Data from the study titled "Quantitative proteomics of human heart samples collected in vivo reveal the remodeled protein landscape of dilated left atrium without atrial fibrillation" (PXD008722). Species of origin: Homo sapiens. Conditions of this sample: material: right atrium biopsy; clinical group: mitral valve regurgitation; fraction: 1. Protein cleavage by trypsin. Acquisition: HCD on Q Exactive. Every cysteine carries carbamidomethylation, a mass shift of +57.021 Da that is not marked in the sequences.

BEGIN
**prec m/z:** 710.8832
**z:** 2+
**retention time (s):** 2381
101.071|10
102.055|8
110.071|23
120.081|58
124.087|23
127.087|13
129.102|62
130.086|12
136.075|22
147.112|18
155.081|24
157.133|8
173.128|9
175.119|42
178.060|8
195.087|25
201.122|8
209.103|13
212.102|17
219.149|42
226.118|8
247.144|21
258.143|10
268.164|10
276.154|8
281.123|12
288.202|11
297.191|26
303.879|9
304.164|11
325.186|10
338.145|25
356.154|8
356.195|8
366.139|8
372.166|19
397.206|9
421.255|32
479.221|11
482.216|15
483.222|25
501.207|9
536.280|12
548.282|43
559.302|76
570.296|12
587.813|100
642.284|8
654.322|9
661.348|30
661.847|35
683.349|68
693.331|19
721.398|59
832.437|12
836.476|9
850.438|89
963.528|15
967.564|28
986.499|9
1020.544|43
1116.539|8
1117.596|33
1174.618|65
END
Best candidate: VFGPGIEGKDVFR [near certain]
Modified residues: none; Molecular formula: C66H101N17O18; Calculated monoisotopic mass: 1419.7510 Da; Backbone bonds with an ion: 10 of 12; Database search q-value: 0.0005; From protein: Filamin-B (FLNB, O75369); Residues: 1233-1245; Neutral mass: 1419.752 Da
Ions assigned: [(102.055, "imm(E)"), (120.081, "imm(F)"), (127.087, "internal GP-CO"), (155.081, "internal GP"), (175.119, "y1"), (212.102, "internal GPG"), (219.149, "a2"), (247.144, "b2"), (268.164, "internal PGI"), (304.164, "b3"), (325.186, "internal GPGI"), (397.206, "internal PGIE"), (421.255, "y3"), (536.280, "y4"), (559.302, "y10 2+"), (587.813, "y11 2+"), (661.348, "y12 2+"), (661.847, "y12 2+ isotope"), (721.398, "y6"), (832.437, "y7-H2O"), (850.438, "y7"), (963.528, "y8"), (1020.544, "y9"), (1117.596, "y10"), (1174.618, "y11")]